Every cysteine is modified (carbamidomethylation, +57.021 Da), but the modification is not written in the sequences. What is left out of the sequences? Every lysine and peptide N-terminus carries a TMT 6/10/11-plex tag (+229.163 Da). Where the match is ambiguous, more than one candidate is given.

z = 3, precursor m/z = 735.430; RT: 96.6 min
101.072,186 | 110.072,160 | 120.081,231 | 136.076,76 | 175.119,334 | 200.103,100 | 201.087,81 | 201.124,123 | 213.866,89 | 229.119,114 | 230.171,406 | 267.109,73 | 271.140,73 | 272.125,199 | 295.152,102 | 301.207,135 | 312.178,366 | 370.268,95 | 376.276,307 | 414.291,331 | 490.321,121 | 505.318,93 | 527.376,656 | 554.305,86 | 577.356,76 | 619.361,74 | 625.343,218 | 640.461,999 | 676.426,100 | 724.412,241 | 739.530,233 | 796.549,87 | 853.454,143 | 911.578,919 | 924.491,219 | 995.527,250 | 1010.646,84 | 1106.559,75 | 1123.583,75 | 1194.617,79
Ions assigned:
175.119 → y1 +R
312.178 → y2 +H
554.305 → y4 +IE
625.343 → y5 +A
724.412 → y6 +V
853.454 → y7 +E
924.491 → y8 +A
995.527 → y9 +A
1123.583 → y10 +Q
1194.617 → y11 +A
301.207 → b1 +A
414.291 → b2 +L
527.376 → b3 +L
640.461 → b4 +L
739.530 → b5 +V
796.549 → b6 +G
911.578 → b7 +D
1010.646 → b8 +V
295.152 → y2-NH3
1106.559 → y10-NH3
200.103 → int. AQ
201.087 → int. AE
201.124 → int. EV-CO
229.119 → int. EV
267.109 → int. EH
271.140 → int. AQA
272.125 → int. VGD
101.072 → imm Q
110.072 → imm H
230.171 → cleaved tag
Best match: ALLLVGDVAQAAEVAIEHR (99%)
Modified residues: only the fixed ones; Elemental formula: C95[13C]4H167N26[15N]O29; Matched intensity: 85%; Bonds covered: 17 of 18; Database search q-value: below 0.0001; Neutral mass: 2203.268 Da; Order not fixed by the main ion series: I16-E17

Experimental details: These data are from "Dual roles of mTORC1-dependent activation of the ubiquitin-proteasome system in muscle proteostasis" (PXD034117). Sample source (organism): Mus musculus. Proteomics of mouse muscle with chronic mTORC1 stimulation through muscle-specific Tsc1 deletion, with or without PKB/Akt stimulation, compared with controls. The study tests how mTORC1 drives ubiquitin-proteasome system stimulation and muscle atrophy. Sample conditions: material: skeletal muscle. The proteins underwent trypsin digestion. The mass spectrometer used for acquisition was Q Exactive HF.